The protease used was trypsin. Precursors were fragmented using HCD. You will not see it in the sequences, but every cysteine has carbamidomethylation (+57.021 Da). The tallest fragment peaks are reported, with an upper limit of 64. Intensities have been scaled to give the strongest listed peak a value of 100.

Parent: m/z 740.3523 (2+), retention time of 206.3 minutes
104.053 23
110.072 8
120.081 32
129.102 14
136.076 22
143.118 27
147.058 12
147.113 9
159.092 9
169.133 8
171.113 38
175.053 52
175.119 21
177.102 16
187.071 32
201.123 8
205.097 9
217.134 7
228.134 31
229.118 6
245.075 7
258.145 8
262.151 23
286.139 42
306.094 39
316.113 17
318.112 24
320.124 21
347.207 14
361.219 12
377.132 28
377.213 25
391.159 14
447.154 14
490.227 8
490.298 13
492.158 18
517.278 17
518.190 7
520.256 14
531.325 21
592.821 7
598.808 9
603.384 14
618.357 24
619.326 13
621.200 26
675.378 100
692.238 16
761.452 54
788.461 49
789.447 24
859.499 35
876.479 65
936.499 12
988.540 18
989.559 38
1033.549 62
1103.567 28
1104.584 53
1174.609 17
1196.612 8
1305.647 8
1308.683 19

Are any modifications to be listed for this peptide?
Yes (carbamylation on the N-terminus).

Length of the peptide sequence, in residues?
It contains 14 residues.

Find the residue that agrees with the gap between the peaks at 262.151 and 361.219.
The gap equals 99.068 and corresponds to valine (V), which has a residue mass of 99.068.

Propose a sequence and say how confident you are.
[+43.0058]-MMADEALGSGLVSR
Probability: 0.99
Runners-up: none

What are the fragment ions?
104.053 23 imm(M)
110.072 8 ?
120.081 32 ?
129.102 14 ?
136.076 22 ?
143.118 27 ?
147.058 12 a1
147.113 9 ?
159.092 9 ?
169.133 8 ?
171.113 38 ?
175.053 52 b1
175.119 21 y1
177.102 16 ?
187.071 32 ?
201.123 8 ?
205.097 9 ?
217.134 7 ?
228.134 31 ?
229.118 6 ?
245.075 7 ?
258.145 8 internal LGS
262.151 23 y2
286.139 42 ?
306.094 39 b2
316.113 17 internal ADE
318.112 24 internal MAD
320.124 21 ?
347.207 14 ?
361.219 12 y3
377.132 28 b3
377.213 25 ?
391.159 14 ?
447.154 14 internal MADE
490.227 8 ?
490.298 13 ?
492.158 18 b4
517.278 17 ?
518.190 7 ?
520.256 14 ?
531.325 21 y5
592.821 7 ?
598.808 9 ?
603.384 14 ?
618.357 24 y6
619.326 13 ?
621.200 26 b5
675.378 100 y7
692.238 16 b6
761.452 54 ?
788.461 49 y8
789.447 24 ?
859.499 35 y9
876.479 65 ?
936.499 12 ?
988.540 18 y10
989.559 38 ?
1033.549 62 ?
1103.567 28 y11
1104.584 53 ?
1174.609 17 y12
1196.612 8 ?
1305.647 8 y13
1308.683 19 ?